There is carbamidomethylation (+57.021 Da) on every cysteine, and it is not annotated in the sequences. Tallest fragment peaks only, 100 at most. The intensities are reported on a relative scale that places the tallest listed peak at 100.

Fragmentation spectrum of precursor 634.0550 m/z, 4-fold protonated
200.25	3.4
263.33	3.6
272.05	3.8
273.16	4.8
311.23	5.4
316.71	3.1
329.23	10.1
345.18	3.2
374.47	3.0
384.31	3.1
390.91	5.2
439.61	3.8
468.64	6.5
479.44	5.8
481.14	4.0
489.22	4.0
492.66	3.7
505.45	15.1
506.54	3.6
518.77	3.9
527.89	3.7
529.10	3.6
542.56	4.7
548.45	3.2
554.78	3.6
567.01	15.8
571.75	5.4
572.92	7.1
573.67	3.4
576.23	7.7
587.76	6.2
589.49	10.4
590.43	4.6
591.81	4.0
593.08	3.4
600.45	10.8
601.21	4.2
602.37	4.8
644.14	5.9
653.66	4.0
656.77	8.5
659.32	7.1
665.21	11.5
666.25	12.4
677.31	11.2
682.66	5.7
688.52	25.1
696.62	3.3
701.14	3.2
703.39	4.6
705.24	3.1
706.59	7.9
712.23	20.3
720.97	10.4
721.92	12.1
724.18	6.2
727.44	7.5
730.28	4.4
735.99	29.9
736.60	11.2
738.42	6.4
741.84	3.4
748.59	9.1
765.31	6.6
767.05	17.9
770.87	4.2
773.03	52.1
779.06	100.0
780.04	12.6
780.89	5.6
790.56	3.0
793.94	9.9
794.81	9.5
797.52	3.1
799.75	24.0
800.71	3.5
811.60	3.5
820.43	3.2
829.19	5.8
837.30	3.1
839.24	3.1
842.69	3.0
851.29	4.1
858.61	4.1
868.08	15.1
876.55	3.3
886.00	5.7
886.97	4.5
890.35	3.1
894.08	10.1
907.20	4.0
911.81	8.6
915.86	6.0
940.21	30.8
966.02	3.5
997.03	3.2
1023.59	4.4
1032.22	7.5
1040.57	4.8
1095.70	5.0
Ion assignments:
y4 505.45
y6 +KD 748.59
y15²⁺ 868.08
y16²⁺ +S 911.81
y17²⁺ +G 940.21
y19³⁺ +AL 688.52
y21³⁺ +AA 735.99
y22³⁺ +E 779.06
b2 +AK 200.25
b3 +E 329.23
b6 +AAA 542.56
b20³⁺ 677.31
y22-H2O³⁺ 773.03
y14²⁺ or b9 799.75
y4 iso1 506.54
Possible sequences:
- AKEAAALGSHGSCSTEVEKDTQEK - high
Elemental formula: C102H169N31O42S
Share of listed intensity explained: 41%
Bonds covered: 9 of 23
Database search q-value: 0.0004
Protein: V-type proton ATPase subunit G 1 (ATP6V1G1, P79251)
Organism: Bos taurus
Measured neutral mass: 2532.191 Da

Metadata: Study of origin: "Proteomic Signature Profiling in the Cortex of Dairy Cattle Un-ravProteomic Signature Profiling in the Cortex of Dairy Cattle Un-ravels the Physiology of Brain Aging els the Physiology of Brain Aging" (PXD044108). Sample species: Bos taurus. Conditions of this sample: material: brain cortex; health: healthy; treatment: aged (16-24 years). Enzymatic digestion was performed using trypsin. For these measurements the instrument was LTQ Orbitrap and fragmentation was done by CID. Expect fragment mass errors of up to 0.5 m/z.